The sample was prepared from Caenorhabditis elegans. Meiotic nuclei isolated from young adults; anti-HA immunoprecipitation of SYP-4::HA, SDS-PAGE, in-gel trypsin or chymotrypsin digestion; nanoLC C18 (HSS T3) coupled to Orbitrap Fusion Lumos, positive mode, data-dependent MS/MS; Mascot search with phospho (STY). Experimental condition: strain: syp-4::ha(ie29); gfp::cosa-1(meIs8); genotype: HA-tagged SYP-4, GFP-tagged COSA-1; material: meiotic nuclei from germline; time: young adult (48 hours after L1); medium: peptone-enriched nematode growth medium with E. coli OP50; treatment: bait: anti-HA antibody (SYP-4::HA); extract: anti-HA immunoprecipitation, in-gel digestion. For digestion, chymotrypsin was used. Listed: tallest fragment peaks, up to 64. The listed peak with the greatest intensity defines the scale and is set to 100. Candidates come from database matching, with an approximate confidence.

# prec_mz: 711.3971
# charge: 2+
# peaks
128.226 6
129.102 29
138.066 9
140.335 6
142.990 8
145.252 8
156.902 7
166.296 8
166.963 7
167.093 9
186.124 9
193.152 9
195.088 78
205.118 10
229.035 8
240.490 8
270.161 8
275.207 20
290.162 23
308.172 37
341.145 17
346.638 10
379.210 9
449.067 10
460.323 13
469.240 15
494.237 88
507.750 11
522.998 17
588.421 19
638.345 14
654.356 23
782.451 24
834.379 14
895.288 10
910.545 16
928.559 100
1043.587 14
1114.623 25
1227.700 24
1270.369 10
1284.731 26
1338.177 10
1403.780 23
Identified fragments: 275.207 -> y(2) | 460.323 -> y(4) | 588.421 -> y(5) | 928.559 -> y(8) | 1043.587 -> y(9) | 1114.623 -> y(10) | 1227.700 -> y(11) | 1284.731 -> y(12) | 195.088 -> b(2) | 308.172 -> b(3) | 379.210 -> b(4) | 494.237 -> b(5) | 834.379 -> b(8) | 638.345 -> b(12)^2 | 129.102 -> y(1)-H2O | 910.545 -> y(8)-H2O | 290.162 -> b(3)-H2O | 167.093 -> a(2) | 186.124 -> int. KG | 341.145 -> int. PNE | 469.240 -> int. PNEK | 654.356 -> int. PNEKGK
Candidate: HGIADPNEKGKKK
ID confidence: 0.99
Mods: none | Theoretical neutral mass: 1420.7787 Da | Neutral mass: 1420.780 Da | Termini: one end was not made by the enzyme